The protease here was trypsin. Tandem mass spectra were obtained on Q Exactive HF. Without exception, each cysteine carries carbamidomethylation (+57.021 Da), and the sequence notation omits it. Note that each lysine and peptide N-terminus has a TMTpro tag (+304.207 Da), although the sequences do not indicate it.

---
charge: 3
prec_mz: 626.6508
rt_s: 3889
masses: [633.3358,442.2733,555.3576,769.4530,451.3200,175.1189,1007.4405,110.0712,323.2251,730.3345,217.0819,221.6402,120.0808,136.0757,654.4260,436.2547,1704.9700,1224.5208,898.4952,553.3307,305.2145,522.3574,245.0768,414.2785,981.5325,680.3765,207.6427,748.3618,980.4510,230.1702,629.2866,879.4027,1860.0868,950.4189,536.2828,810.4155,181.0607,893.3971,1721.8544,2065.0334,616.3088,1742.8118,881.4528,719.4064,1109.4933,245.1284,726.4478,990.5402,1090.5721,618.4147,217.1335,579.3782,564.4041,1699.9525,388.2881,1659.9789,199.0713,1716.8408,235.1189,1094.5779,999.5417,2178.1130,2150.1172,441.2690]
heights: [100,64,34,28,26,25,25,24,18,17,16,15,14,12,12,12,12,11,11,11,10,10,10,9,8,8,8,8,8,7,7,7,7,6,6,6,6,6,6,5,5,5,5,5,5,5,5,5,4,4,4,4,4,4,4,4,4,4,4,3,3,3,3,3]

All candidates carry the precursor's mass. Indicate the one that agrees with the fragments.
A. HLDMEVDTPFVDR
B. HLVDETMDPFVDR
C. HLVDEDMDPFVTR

Choice B (HLVDETMDPFVDR).

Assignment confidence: 99%
Explained peaks: 110.0712 -> Imm-H | 120.0808 -> Imm-F | 175.1189 -> y1 | 217.0819 -> internal DE-CO | 217.1335 -> internal PF-CO | 221.6402 -> b1(2+) | 245.0768 -> internal DE | 245.1284 -> internal PF | 305.2145 -> whole tag | 414.2785 -> a1 | 442.2733 -> b1 | 536.2828 -> y4 | 555.3576 -> b2 | 616.3088 -> y5-NH3 | 633.3358 -> y5 | 654.4260 -> b3 | 748.3618 -> y6 | 769.4530 -> b4 | 879.4027 -> y7 | 898.4952 -> b5 | 980.4510 -> y8 | 981.5325 -> b6-H2O | 999.5417 -> b6 | 1109.4933 -> y9 | 1224.5208 -> y10